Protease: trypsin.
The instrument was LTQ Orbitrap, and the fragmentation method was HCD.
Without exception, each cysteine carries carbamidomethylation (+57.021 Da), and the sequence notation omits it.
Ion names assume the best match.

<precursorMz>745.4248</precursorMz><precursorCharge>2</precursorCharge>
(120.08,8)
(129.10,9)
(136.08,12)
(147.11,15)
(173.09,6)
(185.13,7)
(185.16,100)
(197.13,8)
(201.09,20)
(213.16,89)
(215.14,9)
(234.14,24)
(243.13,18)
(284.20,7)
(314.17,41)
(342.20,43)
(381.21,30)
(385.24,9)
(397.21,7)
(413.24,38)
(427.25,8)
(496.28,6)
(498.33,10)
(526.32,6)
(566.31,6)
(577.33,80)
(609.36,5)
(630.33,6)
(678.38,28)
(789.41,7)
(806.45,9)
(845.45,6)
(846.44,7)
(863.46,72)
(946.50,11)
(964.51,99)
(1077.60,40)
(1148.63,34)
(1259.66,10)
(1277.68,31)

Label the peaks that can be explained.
{"y1 +K": 147.11, "y2 +S": 234.14, "y3 +F": 381.21, "y5 +PV": 577.33, "y6 +T": 678.38, "y7 +Q": 806.45, "y8 +G": 863.46, "y9 +T": 964.51, "y10 +L": 1077.60, "y11 +A": 1148.63, "y12 +E": 1277.68, "b2 +VL": 213.16, "b3 +E": 342.20, "b4 +A": 413.24, "b5 +L": 526.32, "y1-18": 129.10, "y7-17": 789.41, "y8-18": 845.45, "y8-17": 846.44, "y9-18": 946.50, "y11-17^2+": 566.31, "y12-18": 1259.66, "y12-18^2+": 630.33, "b6-18": 609.36, "a2": 185.16, "a4": 385.24, "a5": 498.33, "internal-EA-28": 173.09, "internal-AL": 185.13, "internal-PV": 197.13, "internal-EA": 201.09, "internal-LT": 215.14, "internal-LE": 243.13, "internal-LEA": 314.17, "internal-LEAL": 427.25, "imm F": 120.08}

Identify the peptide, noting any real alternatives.
VLEALTGQTPVFSK - 90%

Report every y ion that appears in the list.
y1, y2, y3, y5, y6, y7, y8, y9, y10, y11 and y12.

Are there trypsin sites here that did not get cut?
It has none.